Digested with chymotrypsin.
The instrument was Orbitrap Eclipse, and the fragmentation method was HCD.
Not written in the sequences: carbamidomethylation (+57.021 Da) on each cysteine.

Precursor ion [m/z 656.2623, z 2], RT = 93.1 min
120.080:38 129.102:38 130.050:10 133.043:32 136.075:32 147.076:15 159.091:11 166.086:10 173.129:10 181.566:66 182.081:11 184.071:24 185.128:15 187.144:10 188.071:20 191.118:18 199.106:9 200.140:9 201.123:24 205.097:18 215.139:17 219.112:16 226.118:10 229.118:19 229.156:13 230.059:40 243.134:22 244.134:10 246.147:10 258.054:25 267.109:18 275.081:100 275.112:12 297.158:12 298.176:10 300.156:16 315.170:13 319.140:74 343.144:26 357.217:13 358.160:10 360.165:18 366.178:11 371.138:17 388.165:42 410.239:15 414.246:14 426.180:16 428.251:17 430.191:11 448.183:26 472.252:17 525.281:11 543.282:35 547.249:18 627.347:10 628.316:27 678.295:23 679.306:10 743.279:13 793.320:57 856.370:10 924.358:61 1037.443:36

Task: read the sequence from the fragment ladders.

The precursor's neutral mass is 1310.510 Da, given m/z 656.2623 and charge 2+.

The y-ion series, read from the C-terminus, with a start of 19.018 (water plus a proton):
y1 182.081: +163.063 = Y
y2 319.140: +137.059 = H
y3 448.183: +129.043 = E
y4 547.249: +99.066 = V
y5 678.295: +131.046 = M
y6 793.320: +115.025 = D
y7 924.358: +131.038 = M
y8 1037.443: +113.085 = L/I
Last y ion to MH+: 274.07 = a mass that would fit C(+57.02) + N

Series: b; read from: N-terminus; start: a proton (1.007):
b2 275.081: +274.074 = a mass that would fit C(+57.02) + N
b3 388.165: +113.084 = L/I

These singly charged ions give only part of the sequence: (274.074 Da)LMDMVEHY. L is written for L/I.

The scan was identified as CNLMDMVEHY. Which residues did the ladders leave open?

274.074 Da is C[+57.0215]N, whose residues add up to 274.074.
Total: 1310.509 Da calculated, 1310.510 Da from the precursor.

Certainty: 99%
Peak annotations:
133.04  a1
136.08  imm. Y
182.08  y1
201.12  internal-VE-CO
229.12  internal-VE
258.05  b2-NH3
267.11  internal-EH
275.08  b2
319.14  y2
366.18  internal-VEH
371.14  b3-NH3
388.17  b3
448.18  y3
547.25  y4
678.30  y5
793.32  y6
924.36  y7
1037.44  y8